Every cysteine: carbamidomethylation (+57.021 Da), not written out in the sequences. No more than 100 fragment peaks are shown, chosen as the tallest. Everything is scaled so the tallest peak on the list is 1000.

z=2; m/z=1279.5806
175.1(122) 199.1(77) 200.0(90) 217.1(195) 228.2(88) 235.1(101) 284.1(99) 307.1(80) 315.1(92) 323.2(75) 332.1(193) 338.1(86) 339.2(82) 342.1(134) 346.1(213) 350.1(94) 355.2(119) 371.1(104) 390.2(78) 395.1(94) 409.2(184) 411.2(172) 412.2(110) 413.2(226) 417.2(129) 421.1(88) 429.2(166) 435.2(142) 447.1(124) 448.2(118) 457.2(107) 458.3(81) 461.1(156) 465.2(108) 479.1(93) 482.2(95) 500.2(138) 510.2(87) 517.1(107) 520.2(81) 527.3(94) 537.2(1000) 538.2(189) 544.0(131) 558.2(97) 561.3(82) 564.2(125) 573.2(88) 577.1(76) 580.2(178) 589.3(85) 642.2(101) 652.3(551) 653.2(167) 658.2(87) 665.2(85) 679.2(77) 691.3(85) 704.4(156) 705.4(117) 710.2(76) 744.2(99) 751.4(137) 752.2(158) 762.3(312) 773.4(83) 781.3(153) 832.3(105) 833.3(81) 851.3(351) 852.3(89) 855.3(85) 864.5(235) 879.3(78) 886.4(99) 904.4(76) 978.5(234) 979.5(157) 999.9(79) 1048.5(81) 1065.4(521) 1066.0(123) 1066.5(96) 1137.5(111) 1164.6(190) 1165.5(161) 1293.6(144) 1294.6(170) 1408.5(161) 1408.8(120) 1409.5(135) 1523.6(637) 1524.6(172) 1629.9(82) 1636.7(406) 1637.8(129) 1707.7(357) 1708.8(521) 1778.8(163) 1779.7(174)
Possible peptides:
1. DFSEETAAAIDDEVSNLVDQAYR (very strong, 99%)
PTMs: none | Calculated monoisotopic mass: 2557.1456 Da | Precursor mass error: +0.4 ppm | Explained intensity: 53% | Bonds covered: 18 of 22 | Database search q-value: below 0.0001 | Protein match: ATP-dependent zinc metalloprotease FtsH (ftsH, Q10Y67) | Location: 545-567 | Neutral mass: 2557.147 Da | Order not fixed by the main ion series: D1-S3, E5-A7
Identified fragments: y_4 at 537.2; y_13 at 1523.6; y_5 at 652.3; y_9 at 1065.4; y_14 at 1636.7; y_15 at 1707.7; b_8 at 851.3; y_13²⁺ or b_7-H2O at 762.3; y_7 at 864.5; y_8 at 978.5; b_3-H2O at 332.1; y_10 at 1164.6; y_4 isotope at 538.2; y_3 at 409.2; a_5 at 580.2; y_16 isotope at 1779.7; y_13 isotope at 1524.6; y_5 isotope at 653.2; y_16 at 1778.8; y_10 isotope at 1165.5; y_12 at 1408.5; a_7 at 752.2; y_8 isotope at 979.5; b_4-H2O at 461.1; y_11 at 1293.6; y_6 at 751.4; y_14 isotope at 1637.8; y_1 at 175.1; a_2 at 235.1; b_3 at 350.1; b_4 at 479.1; b_8 isotope at 852.3; y_2 at 338.1; b_6-H2O at 691.3; y_4-NH3 at 520.2; y_9-NH3 at 1048.5; b_9-H2O at 904.4

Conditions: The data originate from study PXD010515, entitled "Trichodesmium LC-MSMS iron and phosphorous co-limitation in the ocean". The biological source of the sample is Trichodesmium erythraeum IMS101. Sample conditions: strain: IMS101. The proteins were cleaved with trypsin. Run on Orbitrap Fusion. MS2 resolution: low (0.5 m/z tolerance).